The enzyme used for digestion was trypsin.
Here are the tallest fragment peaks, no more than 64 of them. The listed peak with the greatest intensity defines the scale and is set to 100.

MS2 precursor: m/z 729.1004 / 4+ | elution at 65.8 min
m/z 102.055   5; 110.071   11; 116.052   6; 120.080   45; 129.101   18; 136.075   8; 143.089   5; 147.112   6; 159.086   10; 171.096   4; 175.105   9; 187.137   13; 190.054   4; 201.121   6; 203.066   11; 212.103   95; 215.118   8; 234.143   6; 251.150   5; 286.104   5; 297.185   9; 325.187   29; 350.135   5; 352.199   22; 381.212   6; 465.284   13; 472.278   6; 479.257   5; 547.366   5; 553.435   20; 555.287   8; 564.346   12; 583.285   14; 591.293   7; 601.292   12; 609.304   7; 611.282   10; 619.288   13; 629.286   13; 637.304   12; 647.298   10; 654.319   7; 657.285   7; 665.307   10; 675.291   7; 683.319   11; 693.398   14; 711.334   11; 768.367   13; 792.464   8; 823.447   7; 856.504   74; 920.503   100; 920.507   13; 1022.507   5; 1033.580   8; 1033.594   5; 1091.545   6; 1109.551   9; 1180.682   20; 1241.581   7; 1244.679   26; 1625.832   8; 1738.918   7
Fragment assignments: 147.112 y1 +K, 234.143 y2 +S, 381.212 y3 +F, 654.319 y5 +SW, 768.367 y6 +N, 1241.581 y11, 352.199 b3 +TIH, 465.284 b4 +I, 564.346 b5 +V, 693.398 b6 +E, 792.464 b7 +V, 1022.507 b9 +DD, 1109.551 b10 +S, 555.287 b10²⁺, 129.101 y1-H2O, 637.304 y5-NH3, 1091.545 b10-H2O, 350.135 internal-DSF, 102.055 immonium E, 110.071 immonium H, 120.080 immonium F
Interpretation: TIHIVEVDDSFDSTISADTVNSWFSK
Confidence: confident
PTMs: none; Calculated monoisotopic mass: 2912.3716 Da; Matched intensity: 26%; Bonds covered: 13 of 25